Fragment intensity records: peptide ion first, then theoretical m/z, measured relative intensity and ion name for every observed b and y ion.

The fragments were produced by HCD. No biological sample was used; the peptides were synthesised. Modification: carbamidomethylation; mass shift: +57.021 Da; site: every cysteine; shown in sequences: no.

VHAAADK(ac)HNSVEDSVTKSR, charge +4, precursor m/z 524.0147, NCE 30
175.119/2 [y1]
237.135/94 [b2]
246.150/20 [y4^2]
262.151/13 [y2]
283.140/1 [b6^2]
295.685/9 [y5^2]
308.172/30 [b3]
339.201/41 [y6^2]
379.209/5 [b4]
390.246/20 [y3]
396.714/11 [y7^2]
436.722/7 [b8^2]
450.246/4 [b5]
453.560/11 [y12^3]
461.235/9 [y8^2]
491.294/93 [y4]
493.744/9 [b9^2]
510.262/70 [y13^3]
510.770/9 [y9^2]
537.260/14 [b10^2]
548.604/5 [y14^3]
554.286/21 [y10^2]
565.273/22 [b6]
568.604/2 [b16^3]
572.283/16 [y15^3]
586.794/9 [b11^2]
590.362/12 [y5]
595.962/34 [y16^3]
611.307/31 [y11^2]
619.641/100 [y17^3]
651.315/9 [b12^2]
665.328/9 [y18^3]
677.394/15 [y6]
679.837/16 [y12^2]
708.829/25 [b13^2]
735.378/6 [b7]
752.345/20 [b14^2]
764.889/6 [y13^2]
792.421/18 [y7]
822.403/9 [y14^2]
857.921/17 [y15^2]
921.464/19 [y8]
1020.532/2 [y9]

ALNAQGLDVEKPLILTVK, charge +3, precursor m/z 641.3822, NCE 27
147.113/2 [y1]
185.128/24 [b2]
246.181/2 [y2]
299.171/13 [b3]
347.229/2 [y3]
370.208/7 [b4]
392.271/1 [y7^2]
460.313/1 [y4]
498.267/2 [b5]
570.374/2 [y10^2]
627.887/5 [y11^2]
684.429/3 [y12^2]
712.940/41 [y13^2]
776.969/29 [y14^2]
783.534/10 [y7]
812.488/39 [y15^2]
869.509/100 [y16^2]
911.629/3 [y8]
1040.671/2 [y9]
1139.740/2 [y10]
1254.767/3 [y11]
1424.872/2 [y13]

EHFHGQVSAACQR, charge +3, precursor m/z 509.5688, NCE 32
175.119/7 [y1]
232.108/2 [y3^2]
267.109/14 [b2]
267.626/5 [y4^2]
276.122/2 [b4^2]
303.145/3 [y5^2]
303.178/7 [y2]
346.661/4 [y6^2]
368.662/33 [b6^2]
414.177/6 [b3]
418.196/8 [b7^2]
461.712/6 [b8^2]
463.208/29 [y3]
488.735/2 [y9^2]
497.230/2 [b9^2]
534.245/58 [y4]
551.236/4 [b4]
557.265/4 [y10^2]
605.282/58 [y5]
608.258/8 [b5]
630.799/4 [y11^2]
692.314/100 [y6]
736.316/19 [b6]
791.383/22 [y7]
835.385/3 [b7]
919.441/1 [y8]
976.463/7 [y9]

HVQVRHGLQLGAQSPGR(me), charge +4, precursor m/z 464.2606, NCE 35
172.108/34 [y3^2]
189.135/20 [y1]
215.624/2 [y4^2]
237.135/41 [b2]
246.156/15 [y2]
343.209/79 [y3]
352.533/20 [b9^3]
365.193/4 [b3]
379.214/5 [b6^2]
407.725/41 [b7^2]
409.235/4 [b11^3]
412.227/2 [y12^3]
430.241/64 [y4]
464.262/76 [b4]
528.297/100 [b9^2]
558.299/24 [y5]
584.839/12 [b10^2]
613.349/47 [b11^2]
620.363/4 [b5]
629.337/14 [y6]
648.868/12 [b12^2]
686.358/17 [y7]
712.897/3 [b13^2]
757.422/3 [b6]
799.442/1 [y8]
814.443/3 [b7]
927.527/8 [b8]
1055.586/1 [b9]

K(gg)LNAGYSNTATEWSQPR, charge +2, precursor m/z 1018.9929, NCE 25
272.172/90 [y2]
356.229/62 [b2]
400.230/20 [y3]
470.272/50 [b3]
487.262/38 [y4]
541.309/57 [b4]
598.331/30 [b5]
673.342/56 [y5]
761.394/46 [b6]
802.384/30 [y6]
848.426/16 [b7]
903.432/50 [y7]
962.469/68 [b8]
974.469/46 [y8]
1063.517/13 [b9]
1075.517/31 [y9]
1134.554/14 [b10]
1189.560/35 [y10]
1235.601/19 [b11]
1276.592/100 [y11]
1364.644/20 [b12]
1439.655/23 [y12]
1496.676/70 [y13]
1567.714/40 [y14]
1681.756/57 [y15]

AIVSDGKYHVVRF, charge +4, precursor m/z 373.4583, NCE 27
166.086/2 [y1]
185.128/8 [b2]
322.187/5 [y2]
329.195/3 [y5^2]
335.859/7 [y8^3]
336.190/3 [b7^2]
403.212/7 [y10^3]
410.727/6 [y6^2]
421.256/12 [y3]
436.235/7 [y11^3]
474.774/3 [y7^2]
486.256/2 [b5]
503.285/33 [y8^2]
520.324/12 [y4]
560.799/28 [y9^2]
604.315/100 [y10^2]
653.849/7 [y11^2]
657.383/17 [y5]
820.446/14 [y6]

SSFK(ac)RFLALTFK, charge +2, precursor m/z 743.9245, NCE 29
147.113/55 [y1]
294.181/100 [y2]
395.229/70 [y3]
454.753/8 [b7^2]
490.272/27 [b8^2]
508.313/25 [y4]
546.814/11 [b9^2]
579.350/33 [y5]
583.358/9 [y9^2]
597.338/26 [b10^2]
656.892/12 [y10^2]
692.434/4 [y6]
700.408/3 [y11^2]
795.415/8 [b6]
839.503/8 [y7]
908.499/40 [b7]
979.536/60 [b8]
1092.620/92 [b9]
1193.668/94 [b10]
1340.736/55 [b11]

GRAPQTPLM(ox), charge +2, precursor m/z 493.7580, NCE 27
166.053/79 [y1]
214.130/4 [b2]
279.137/10 [y2]
285.167/6 [b3]
306.167/3 [b6^2]
354.693/15 [b7^2]
376.190/84 [y3]
382.220/1 [b4]
411.235/7 [b8^2]
477.238/14 [y4]
510.278/23 [b5]
611.326/100 [b6]
702.349/3 [y6]
773.386/3 [y7]
821.463/73 [b8]